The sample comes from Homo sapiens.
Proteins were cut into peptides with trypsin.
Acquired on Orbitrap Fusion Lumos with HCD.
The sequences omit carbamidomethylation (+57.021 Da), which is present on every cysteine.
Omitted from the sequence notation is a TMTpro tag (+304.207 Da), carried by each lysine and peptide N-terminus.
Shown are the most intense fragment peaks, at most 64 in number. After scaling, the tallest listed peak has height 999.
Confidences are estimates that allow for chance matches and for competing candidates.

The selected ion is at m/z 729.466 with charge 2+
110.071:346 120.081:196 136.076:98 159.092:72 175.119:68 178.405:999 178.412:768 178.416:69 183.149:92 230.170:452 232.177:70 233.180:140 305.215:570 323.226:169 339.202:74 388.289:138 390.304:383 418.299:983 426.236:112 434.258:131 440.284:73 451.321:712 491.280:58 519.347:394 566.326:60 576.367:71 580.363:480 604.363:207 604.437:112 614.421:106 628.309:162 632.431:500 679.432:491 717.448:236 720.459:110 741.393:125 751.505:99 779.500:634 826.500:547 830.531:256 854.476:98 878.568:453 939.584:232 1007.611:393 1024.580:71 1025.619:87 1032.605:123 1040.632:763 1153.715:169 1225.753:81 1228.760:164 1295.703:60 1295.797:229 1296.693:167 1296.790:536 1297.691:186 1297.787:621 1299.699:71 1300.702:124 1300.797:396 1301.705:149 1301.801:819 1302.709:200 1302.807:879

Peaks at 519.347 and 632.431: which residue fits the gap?
Here the gap is 113.084, a match for leucine or isoleucine (L/I) with its residue mass of 113.084.

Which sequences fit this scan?
ITLFVEK, confident

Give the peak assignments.
y1 (451.321), y2 (580.363), y3 (679.432), y4 (826.500), y5 (939.584), y6 (1040.632), b1 (418.299), b2 (519.347), b3 (632.431), b4 (779.500), b5 (878.568), b6 (1007.611), b3-H2O (614.421), a1 (390.304), a3 (604.437), a4 (751.505), parent-H2O 2+ (720.459), Imm-F (120.081), whole tag (305.215)